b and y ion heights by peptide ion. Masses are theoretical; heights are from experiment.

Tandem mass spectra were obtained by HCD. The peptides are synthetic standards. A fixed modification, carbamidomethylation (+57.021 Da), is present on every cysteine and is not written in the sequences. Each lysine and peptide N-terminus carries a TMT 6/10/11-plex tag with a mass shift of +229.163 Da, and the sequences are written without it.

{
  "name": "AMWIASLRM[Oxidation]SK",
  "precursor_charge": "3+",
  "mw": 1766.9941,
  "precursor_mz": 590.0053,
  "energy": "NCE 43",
  "productMz": [301.207, 376.276, 432.248, 463.308, 579.836, 618.327, 731.411, 802.448, 889.480, 1002.564],
  "rel": [67, 79, 67, 49, 14, 100, 59, 41, 29, 9],
  "ion": ["b1", "y1", "b2", "y2", "b8^2+", "b3", "b4", "b5", "b6", "b7"]
}

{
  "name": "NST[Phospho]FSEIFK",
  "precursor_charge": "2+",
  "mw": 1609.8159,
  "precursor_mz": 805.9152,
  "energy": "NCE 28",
  "productMz": [344.213, 376.276, 431.245, 523.344, 612.259, 636.428, 759.328, 852.503, 975.402, 999.571, 1088.486, 1235.555],
  "rel": [35, 51, 26, 48, 20, 34, 8, 35, 11, 100, 14, 6],
  "ion": ["b1", "y1", "b2", "y2", "b3", "y3", "b4", "y5", "b6", "y6", "b7", "b8"]
}

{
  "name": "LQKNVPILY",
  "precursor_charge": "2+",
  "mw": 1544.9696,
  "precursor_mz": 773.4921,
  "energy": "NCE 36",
  "productMz": [182.081, 295.165, 343.254, 471.313, 471.810, 505.302, 521.345, 569.871, 626.413, 682.955, 828.571, 942.614, 1041.682],
  "rel": [2, 5, 6, 8, 50, 4, 100, 17, 42, 11, 2, 11, 7],
  "ion": ["y1", "y2", "b1", "b2", "b4^2+", "y4", "b5^2+", "b6^2+", "b7^2+", "b8^2+", "b3", "b4", "b5"]
}

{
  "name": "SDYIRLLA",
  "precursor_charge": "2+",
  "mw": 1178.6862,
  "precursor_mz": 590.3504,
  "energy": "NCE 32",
  "productMz": [203.139, 317.202, 432.229, 432.742, 472.324, 489.285, 545.827, 585.408, 595.292, 708.377, 748.472, 863.499],
  "rel": [17, 8, 87, 100, 6, 32, 78, 4, 63, 18, 71, 11],
  "ion": ["y2", "b1", "b2", "b5^2+", "y4", "b6^2+", "b7^2+", "y5", "b3", "b4", "y6", "y7"]
}

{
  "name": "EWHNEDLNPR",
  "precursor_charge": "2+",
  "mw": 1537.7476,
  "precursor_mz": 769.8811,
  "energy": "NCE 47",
  "productMz": [175.119, 272.172, 359.213, 386.215, 463.222, 499.299, 520.735, 545.292, 614.326, 682.351, 743.368, 796.394, 857.411, 925.437, 994.470, 1040.464],
  "rel": [61, 49, 100, 7, 6, 65, 19, 29, 7, 15, 8, 5, 6, 3, 5, 7],
  "ion": ["y1", "y2", "b1", "y3", "b5^2+", "y4", "b6^2+", "b2", "y5", "b3", "y6", "b4", "y7", "b5", "y8", "b6"]
}

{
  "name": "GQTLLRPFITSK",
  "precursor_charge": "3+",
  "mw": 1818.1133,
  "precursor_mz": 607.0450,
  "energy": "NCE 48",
  "productMz": [287.192, 376.276, 415.250, 449.787, 463.308, 516.298, 564.355, 571.848, 628.390, 629.382, 677.440, 742.466, 824.508, 921.561],
  "rel": [25, 46, 54, 7, 58, 100, 59, 3, 6, 75, 20, 26, 11, 21],
  "ion": ["b1", "y1", "b2", "b6^2+", "y2", "b3", "y3", "b8^2+", "b9^2+", "b4", "y4", "b5", "y5", "y6"]
}

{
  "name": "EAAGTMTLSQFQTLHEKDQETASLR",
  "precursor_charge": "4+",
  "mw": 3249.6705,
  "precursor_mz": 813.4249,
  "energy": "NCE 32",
  "productMz": [175.119, 430.250, 501.287, 514.941, 547.320, 558.308, 586.318, 638.857, 659.356, 676.362, 678.027, 703.378, 720.713, 749.724, 771.907, 787.418, 790.397, 804.421, 816.426, 828.449, 878.973, 891.444, 919.448, 943.003, 988.499, 1004.528, 1016.537, 1080.566, 1091.560, 1124.082, 1180.624, 1219.619, 1231.148],
  "rel": [22, 6, 11, 11, 17, 17, 6, 17, 78, 6, 17, 33, 6, 22, 83, 17, 67, 44, 11, 44, 78, 83, 6, 67, 6, 22, 100, 33, 17, 94, 22, 11, 11],
  "ion": ["y1", "b2", "b3", "y11^3+", "y5", "b4", "y13^3+", "y9^2+", "b5", "y6", "y15^3+", "y10^2+", "y16^3+", "y17^3+", "y11^2+", "y18^3+", "b6", "y7", "b18^3+", "y12^2+", "y13^2+", "b7", "y8", "y14^2+", "b23^3+", "b8", "y15^2+", "y16^2+", "b9", "y17^2+", "y18^2+", "b10", "y19^2+"]
}

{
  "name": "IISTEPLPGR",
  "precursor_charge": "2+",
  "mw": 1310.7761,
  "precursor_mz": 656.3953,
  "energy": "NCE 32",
  "productMz": [175.119, 232.140, 329.193, 343.254, 442.277, 456.338, 539.330, 543.370, 644.418, 668.373, 769.420, 773.461, 856.452, 870.513, 969.536, 983.597, 1137.672],
  "rel": [22, 2, 25, 65, 2, 30, 100, 13, 15, 5, 8, 74, 28, 10, 46, 26, 5],
  "ion": ["y1", "y2", "y3", "b1", "y4", "b2", "y5", "b3", "b4", "y6", "y7", "b5", "y8", "b6", "y9", "b7", "b9"]
}

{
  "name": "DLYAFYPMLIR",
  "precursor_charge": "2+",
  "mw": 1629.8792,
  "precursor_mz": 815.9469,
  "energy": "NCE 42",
  "productMz": [175.119, 288.203, 345.197, 401.287, 458.281, 532.328, 621.345, 629.380, 692.382, 792.444, 839.450, 939.512, 1002.513, 1010.549, 1173.613, 1230.607, 1286.697],
  "rel": [54, 7, 100, 5, 41, 1, 44, 19, 73, 9, 64, 9, 30, 14, 11, 2, 18],
  "ion": ["y1", "y2", "b1", "y3", "b2", "y4", "b3", "y5", "b4", "y6", "b5", "y7", "b6", "y8", "y9", "b8", "y10"]
}

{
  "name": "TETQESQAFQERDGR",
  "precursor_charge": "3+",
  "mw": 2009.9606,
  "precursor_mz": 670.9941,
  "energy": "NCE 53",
  "productMz": [175.119, 232.140, 252.138, 331.218, 347.167, 460.260, 561.308, 597.286, 689.367, 818.409, 890.421, 905.441],
  "rel": [22, 100, 4, 26, 24, 47, 25, 2, 17, 8, 3, 2],
  "ion": ["y1", "y2", "y4^2+", "b1", "y3", "b2", "b3", "y10^2+", "b4", "b5", "b13^2+", "b6"]
}

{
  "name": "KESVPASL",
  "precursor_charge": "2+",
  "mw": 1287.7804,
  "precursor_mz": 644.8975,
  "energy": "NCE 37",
  "productMz": [132.102, 219.134, 290.171, 387.224, 451.789, 500.316, 535.834, 579.350, 587.428, 716.471, 803.503, 902.571],
  "rel": [8, 25, 8, 34, 100, 34, 58, 22, 14, 23, 52, 37],
  "ion": ["y1", "y2", "y3", "y4", "b4^2+", "b5^2+", "b6^2+", "b7^2+", "b1", "b2", "b3", "b4"]
}

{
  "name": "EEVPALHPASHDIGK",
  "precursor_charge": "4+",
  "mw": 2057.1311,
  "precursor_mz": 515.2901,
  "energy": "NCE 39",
  "productMz": [359.213, 376.276, 399.737, 433.297, 443.253, 478.772, 488.255, 503.282, 504.926, 527.298, 546.381, 551.808, 587.324, 595.828, 630.843, 661.408, 684.377, 755.414, 798.467, 868.498, 885.499, 1005.557, 1053.589],
  "rel": [11, 14, 7, 100, 10, 7, 43, 15, 7, 35, 36, 2, 72, 5, 11, 32, 7, 49, 4, 35, 6, 5, 6],
  "ion": ["b1", "y1", "y5^2+", "y2", "y6^2+", "y7^2+", "b2", "b7^2+", "b12^3+", "y8^2+", "y3", "b8^2+", "b3", "y9^2+", "b10^2+", "y4", "b4", "b5", "y5", "b6", "y6", "b7", "y8"]
}

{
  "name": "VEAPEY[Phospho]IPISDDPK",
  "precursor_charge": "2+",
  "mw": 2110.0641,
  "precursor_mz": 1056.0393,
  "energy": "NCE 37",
  "productMz": [329.239, 376.276, 458.281, 473.328, 529.318, 588.355, 626.371, 703.382, 755.414, 790.414, 998.443, 1000.551, 1111.527, 1321.664, 1523.723, 1638.750],
  "rel": [12, 9, 30, 100, 23, 6, 1, 1, 6, 5, 9, 10, 7, 1, 1, 3],
  "ion": ["b1", "y1", "b2", "y2", "b3", "y3", "b4", "y4", "b5", "y5", "b6", "y7", "b7", "b9", "b11", "b12"]
}

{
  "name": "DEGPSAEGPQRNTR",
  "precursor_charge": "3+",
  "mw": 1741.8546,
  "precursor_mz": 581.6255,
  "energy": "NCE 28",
  "productMz": [414.725, 474.240, 635.318, 915.426],
  "rel": [100, 5, 5, 11],
  "ion": ["y7^2+", "b2", "y12^2+", "b7"]
}